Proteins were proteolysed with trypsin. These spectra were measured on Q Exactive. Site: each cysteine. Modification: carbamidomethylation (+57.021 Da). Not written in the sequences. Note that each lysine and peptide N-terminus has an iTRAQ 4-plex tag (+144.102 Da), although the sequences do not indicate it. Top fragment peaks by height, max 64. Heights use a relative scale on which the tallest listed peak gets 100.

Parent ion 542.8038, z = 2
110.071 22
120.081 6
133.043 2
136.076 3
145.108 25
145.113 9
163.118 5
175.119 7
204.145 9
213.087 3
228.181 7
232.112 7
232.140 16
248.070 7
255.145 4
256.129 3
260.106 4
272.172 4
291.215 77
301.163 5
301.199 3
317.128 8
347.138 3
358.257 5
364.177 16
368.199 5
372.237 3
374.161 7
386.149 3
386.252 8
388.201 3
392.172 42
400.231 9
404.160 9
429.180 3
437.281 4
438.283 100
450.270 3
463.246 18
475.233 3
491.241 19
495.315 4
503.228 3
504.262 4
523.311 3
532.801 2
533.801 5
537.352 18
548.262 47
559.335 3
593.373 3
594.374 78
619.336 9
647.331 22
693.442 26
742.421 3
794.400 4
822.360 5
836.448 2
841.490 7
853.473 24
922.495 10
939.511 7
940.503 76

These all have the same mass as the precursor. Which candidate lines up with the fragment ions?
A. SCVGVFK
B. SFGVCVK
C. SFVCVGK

SCVGVFK, labeled A. Match counts for b and y ions: 12 for A, 4 for B and 4 for C.

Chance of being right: 0.99
Peak annotations: 120.081: imm F, 133.043: imm C(cam), 145.108: tag ion, 204.145: a1, 232.112: internal CV-CO, 232.140: b1, 260.106: internal CV, 291.215: y1, 317.128: internal CVG, 364.177: a2, 374.161: b2-H2O, 392.172: b2, 438.283: y2, 463.246: a3, 491.241: b3, 533.801: precursor-H2O++, 537.352: y3, 548.262: b4, 594.374: y4, 619.336: a5, 647.331: b5, 693.442: y5, 794.400: b6, 836.448: y6-NH3, 853.473: y6